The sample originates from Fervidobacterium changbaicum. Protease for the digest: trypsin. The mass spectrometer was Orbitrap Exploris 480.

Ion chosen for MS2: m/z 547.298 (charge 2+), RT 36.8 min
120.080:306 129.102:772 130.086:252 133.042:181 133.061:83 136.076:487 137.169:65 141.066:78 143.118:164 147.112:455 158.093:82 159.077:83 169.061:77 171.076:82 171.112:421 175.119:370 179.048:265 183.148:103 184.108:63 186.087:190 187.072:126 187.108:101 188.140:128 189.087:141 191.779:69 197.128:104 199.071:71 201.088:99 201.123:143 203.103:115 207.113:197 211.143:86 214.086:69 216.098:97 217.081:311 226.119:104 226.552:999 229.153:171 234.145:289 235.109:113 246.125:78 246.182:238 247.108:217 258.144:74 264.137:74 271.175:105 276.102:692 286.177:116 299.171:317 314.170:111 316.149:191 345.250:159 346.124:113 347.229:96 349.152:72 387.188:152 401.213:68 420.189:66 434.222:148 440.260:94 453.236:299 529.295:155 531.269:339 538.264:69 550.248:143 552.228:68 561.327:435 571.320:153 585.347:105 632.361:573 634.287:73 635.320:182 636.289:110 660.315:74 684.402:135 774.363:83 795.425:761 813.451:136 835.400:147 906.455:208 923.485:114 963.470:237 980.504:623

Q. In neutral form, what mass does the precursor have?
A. The expression (m/z − 1.00728) × 2 evaluates to 1092.581 Da.

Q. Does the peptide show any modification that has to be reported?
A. No, none to report.

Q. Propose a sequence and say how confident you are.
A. LGQYASEVVK [0.99]

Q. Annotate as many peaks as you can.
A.
- y1, 147.112
- y2, 246.182
- y3, 345.250
- y5, 561.327
- y6, 632.361
- y7, 795.425
- y8, 923.485
- y9, 980.504
- b2, 171.112
- b3, 299.171
- y1-H2O, 129.102
- y1-NH3, 130.086
- y2-NH3, 229.153
- y8-NH3, 906.455
- y8-H2O^2, 453.236
- y9-NH3, 963.470
- a2, 143.118
- a3, 271.175
- int(SEV), 316.149
- int(GQY), 349.152
- int(ASEV), 387.188
- int(GQYA), 420.189
- Y immonium, 136.076